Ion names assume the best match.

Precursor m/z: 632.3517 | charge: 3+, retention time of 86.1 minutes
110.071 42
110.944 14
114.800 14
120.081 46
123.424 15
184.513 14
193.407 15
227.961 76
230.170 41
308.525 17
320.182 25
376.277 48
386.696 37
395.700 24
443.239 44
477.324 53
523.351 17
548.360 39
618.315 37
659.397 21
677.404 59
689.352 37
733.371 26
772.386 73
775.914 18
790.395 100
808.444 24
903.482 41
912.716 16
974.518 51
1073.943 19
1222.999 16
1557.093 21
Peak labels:
230.170: cleaved tag
376.277: y1
477.324: y2
548.360: y3
618.315: b4
659.397: y4-H2O
677.404: y4
689.352: b5
772.386: b6-H2O
790.395: b6
808.444: y5
903.482: b7
974.518: b8
Ranked matches:
#1 (tmt)-MGAEATLALMEATK(tmt), 99%
Modified residues: a TMT 6/10/11-plex tag on the N-terminus and a TMT 6/10/11-plex tag on K14
Calculated monoisotopic mass: 1894.0310 Da
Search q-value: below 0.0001
Neutral mass: 1894.033 Da

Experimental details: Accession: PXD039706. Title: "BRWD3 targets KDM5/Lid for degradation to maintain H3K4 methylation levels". Sample source (organism): Drosophila melanogaster. Sample conditions: material: embryos; time: 18-24 h after egg laying; extract: anti-HA immunoprecipitation; mixed conditions: BRWD3-HA IP and Oregon-R control IP, 3 replicates each. For digestion, trypsin was used. Spectra were recorded on Orbitrap Fusion using HCD fragmentation.